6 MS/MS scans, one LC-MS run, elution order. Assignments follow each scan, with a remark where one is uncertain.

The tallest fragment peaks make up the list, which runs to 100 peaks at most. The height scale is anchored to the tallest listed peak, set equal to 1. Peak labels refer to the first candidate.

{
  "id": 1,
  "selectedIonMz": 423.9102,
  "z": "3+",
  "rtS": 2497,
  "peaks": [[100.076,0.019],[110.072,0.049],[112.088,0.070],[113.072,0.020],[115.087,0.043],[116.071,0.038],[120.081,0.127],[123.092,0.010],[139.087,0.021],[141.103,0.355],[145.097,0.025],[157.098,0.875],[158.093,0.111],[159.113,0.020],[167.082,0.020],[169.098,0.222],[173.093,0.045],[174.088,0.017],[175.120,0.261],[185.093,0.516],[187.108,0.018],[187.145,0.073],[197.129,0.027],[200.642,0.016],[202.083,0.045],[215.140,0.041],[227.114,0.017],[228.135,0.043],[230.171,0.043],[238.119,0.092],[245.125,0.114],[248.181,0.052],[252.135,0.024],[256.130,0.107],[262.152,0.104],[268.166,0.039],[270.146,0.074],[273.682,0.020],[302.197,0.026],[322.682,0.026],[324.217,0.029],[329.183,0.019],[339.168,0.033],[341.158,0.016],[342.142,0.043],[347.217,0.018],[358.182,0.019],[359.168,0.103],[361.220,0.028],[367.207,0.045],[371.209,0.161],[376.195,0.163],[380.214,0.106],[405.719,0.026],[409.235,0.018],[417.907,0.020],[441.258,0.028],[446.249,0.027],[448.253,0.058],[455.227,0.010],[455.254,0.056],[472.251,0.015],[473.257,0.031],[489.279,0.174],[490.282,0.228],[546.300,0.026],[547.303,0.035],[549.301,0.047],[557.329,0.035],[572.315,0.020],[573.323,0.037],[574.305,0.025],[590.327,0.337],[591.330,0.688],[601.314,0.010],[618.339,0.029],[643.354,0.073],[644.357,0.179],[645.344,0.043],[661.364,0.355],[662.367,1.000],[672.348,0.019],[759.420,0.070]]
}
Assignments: y1 = 175.12; y2 = 262.15; y3 = 361.22; y4 = 448.25; y5 = 549.30; b6 2+ = 455.25; y1-NH3 = 158.09; y2-NH3 = 245.13; b3-NH3 = 557.33; b6-H2O 2+ = 446.25; parent-H2O 3+ = 417.91; Imm-R-NH3 = 112.09; Imm-F = 120.08; tag ion = 230.17
Best match: (tmt)-RTSFTSVSR (very likely)
Monoisotopic mass: 1268.7040 Da; Explained intensity: 13%; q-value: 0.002; Protein match: Keratin, type II cytoskeletal 5 (KRT5, P13647)

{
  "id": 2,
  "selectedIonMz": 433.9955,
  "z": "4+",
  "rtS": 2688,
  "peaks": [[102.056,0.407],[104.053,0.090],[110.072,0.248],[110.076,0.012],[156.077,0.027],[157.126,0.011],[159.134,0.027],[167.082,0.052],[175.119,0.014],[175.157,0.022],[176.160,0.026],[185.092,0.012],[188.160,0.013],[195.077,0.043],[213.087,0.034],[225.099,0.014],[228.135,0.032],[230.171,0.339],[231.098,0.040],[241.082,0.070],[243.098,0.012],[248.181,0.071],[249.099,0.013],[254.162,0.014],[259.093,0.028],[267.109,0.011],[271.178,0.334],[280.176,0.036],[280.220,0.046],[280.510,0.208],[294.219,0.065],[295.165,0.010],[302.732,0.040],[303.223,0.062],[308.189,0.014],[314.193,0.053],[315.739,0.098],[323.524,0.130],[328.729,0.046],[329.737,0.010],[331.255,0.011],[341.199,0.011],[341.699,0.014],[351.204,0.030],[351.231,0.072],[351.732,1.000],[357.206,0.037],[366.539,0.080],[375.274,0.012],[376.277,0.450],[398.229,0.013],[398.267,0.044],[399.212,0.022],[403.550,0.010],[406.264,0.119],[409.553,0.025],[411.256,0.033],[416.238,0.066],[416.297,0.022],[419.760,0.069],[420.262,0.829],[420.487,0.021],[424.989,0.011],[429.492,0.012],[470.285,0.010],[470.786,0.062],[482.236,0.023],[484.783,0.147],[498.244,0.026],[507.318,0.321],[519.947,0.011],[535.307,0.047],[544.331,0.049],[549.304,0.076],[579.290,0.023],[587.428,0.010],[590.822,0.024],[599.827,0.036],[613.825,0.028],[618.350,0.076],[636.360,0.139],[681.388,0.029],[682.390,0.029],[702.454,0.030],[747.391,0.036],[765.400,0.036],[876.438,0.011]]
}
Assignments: y1 = 376.28; y2 = 507.32; y2 2+ = 254.16; y3 = 636.36; y4 = 765.40; b1 = 587.43; b1 2+ = 294.22; b2 = 702.45; b2 2+ = 351.73; b3 2+ = 420.26; b3 3+ = 280.51; b4 2+ = 484.78; b4 3+ = 323.52; b5 2+ = 549.30; b5 3+ = 366.54; b6 2+ = 613.83; b6 3+ = 409.55; y3-H2O = 618.35; y4-H2O = 747.39; y5-H2O = 876.44; b3-H2O 2+ = 411.26; parent-H2O 4+ = 429.49; internal EE-CO = 231.10; internal EE-H2O = 241.08; internal HE-H2O = 249.10; internal EE = 259.09; internal HE = 267.11; Imm-E = 102.06; Imm-M = 104.05; Imm-H = 110.07; tag ion = 230.17
Best match: (tmt)-K(tmt)N(deam)HEEEMK(tmt) (near certain)
Monoisotopic mass: 1731.9434 Da; Explained intensity: 70%; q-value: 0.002

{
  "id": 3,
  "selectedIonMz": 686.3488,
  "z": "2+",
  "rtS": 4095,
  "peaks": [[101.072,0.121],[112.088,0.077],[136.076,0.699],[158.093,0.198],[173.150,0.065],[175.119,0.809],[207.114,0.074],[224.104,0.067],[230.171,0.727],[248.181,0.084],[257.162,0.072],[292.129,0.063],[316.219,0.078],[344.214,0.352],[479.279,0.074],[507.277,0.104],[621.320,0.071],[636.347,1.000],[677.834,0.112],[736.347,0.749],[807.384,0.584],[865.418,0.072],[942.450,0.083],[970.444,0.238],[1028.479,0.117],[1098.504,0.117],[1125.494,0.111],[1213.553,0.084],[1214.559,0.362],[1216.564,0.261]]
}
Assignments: y1 = 175.12; y5 = 636.35; y7 = 865.42; y8 = 1028.48; b1 = 344.21; b2 = 507.28; b3 = 621.32; b4 = 736.35; b5 = 807.38; b6 = 970.44; b7 = 1098.50; y1-NH3 = 158.09; y2-NH3 = 257.16; a1 = 316.22; a2 = 479.28; a6 = 942.45; parent-NH3 2+ = 677.83; internal YQ = 292.13; Imm-Q = 101.07; Imm-R-NH3 = 112.09; Imm-Y = 136.08; tag ion = 230.17
Best match: (tmt)-NYNDAYQVR (near certain)
Monoisotopic mass: 1370.6782 Da; Explained intensity: 85%; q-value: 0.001

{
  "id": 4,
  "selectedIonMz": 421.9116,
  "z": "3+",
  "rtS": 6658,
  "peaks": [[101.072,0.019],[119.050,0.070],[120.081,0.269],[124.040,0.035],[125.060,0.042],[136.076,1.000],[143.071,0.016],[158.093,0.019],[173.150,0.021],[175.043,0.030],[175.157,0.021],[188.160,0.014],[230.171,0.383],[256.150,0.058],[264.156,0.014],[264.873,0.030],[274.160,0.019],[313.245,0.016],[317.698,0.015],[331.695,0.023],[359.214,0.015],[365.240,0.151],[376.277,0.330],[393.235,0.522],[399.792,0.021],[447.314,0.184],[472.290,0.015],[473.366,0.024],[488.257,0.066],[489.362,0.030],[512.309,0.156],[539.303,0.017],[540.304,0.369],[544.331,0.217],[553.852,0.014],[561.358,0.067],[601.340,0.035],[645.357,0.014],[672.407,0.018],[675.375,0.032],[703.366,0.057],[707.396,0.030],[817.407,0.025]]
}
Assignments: y5 2+ = 331.70; b1 = 359.21; b2 = 488.26; b3 = 601.34; y1-NH3 = 158.09; y5-NH3 = 645.36; tag ion = 230.17
Best match: (tmt)-EELARM(ox)LR via the M+1 peak (long shot)

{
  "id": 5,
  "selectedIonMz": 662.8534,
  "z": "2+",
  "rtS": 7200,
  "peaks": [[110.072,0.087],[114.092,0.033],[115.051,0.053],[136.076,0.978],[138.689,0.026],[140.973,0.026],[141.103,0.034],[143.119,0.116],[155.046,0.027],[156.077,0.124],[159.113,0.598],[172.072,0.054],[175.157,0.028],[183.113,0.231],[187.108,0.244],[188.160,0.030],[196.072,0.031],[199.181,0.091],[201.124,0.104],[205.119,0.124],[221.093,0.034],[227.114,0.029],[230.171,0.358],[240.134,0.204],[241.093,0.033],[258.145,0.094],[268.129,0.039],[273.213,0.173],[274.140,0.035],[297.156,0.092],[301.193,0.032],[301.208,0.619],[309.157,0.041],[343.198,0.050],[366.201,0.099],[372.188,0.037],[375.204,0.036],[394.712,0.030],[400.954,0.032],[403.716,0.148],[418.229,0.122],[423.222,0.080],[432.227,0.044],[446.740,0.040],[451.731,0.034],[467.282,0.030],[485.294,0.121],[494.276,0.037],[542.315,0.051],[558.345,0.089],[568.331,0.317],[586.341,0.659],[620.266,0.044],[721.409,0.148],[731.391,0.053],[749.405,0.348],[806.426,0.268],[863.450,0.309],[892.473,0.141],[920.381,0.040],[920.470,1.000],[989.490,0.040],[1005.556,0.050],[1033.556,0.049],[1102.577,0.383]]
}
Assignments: y2 = 205.12; b1 = 301.21; b3 = 485.29; b4 = 586.34; b5 = 749.41; b6 = 806.43; b7 = 863.45; b8 = 920.47; b9 = 1033.56; y2-H2O = 187.11; y3-H2O = 274.14; b3-H2O = 467.28; b4-H2O = 568.33; b5-H2O = 731.39; b10-H2O = 1102.58; a1 = 273.21; a4 = 558.35; a5 = 721.41; a8 = 892.47; a9 = 1005.56; internal GG = 115.05; internal GGG = 172.07; internal LS-H2O = 183.11; internal LS = 201.12; internal YG = 221.09; internal GLS-H2O = 240.13; internal GLS = 258.15; Imm-Y = 136.08; tag ion = 230.17
Best match: (tmt)-APSTYGGGLSVS (near certain)
Monoisotopic mass: 1323.6873 Da; Explained intensity: 75%; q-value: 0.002

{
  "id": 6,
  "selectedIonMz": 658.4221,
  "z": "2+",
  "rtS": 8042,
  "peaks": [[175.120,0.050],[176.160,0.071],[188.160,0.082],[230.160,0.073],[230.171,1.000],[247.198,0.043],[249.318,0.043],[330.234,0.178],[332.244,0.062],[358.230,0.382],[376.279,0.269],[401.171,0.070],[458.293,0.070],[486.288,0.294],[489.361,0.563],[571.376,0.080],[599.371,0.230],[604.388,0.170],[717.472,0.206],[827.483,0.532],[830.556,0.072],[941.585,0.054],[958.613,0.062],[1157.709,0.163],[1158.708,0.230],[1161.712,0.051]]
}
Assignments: y1 = 376.28; y2 = 489.36; y3 = 604.39; y4 = 717.47; y5 = 830.56; y6 = 958.61; b1 = 358.23; b2 = 486.29; b3 = 599.37; b5 = 827.48; y6-NH3 = 941.59; a1 = 330.23; a2 = 458.29; a3 = 571.38; tag ion = 230.17
Best match: (tmt)-QQLLDIK(tmt) (near certain)
Monoisotopic mass: 1314.8277 Da; Explained intensity: 82%; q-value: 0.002

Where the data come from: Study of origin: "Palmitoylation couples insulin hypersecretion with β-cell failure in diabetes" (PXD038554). The sample was sourced from Mus musculus. The study asks how the depalmitoylation enzyme APT1 (Lypla1) shapes insulin secretion and β-cell failure in diabetes. Palmitoylated proteins were enriched by acyl-resin assisted capture from pancreatic islets of APT1 global knockout mice and profiled by TMT-labelled proteomics to find APT1 substrates, leading to Scamp1. Protease: trypsin. Instrument for these spectra: Q Exactive HF.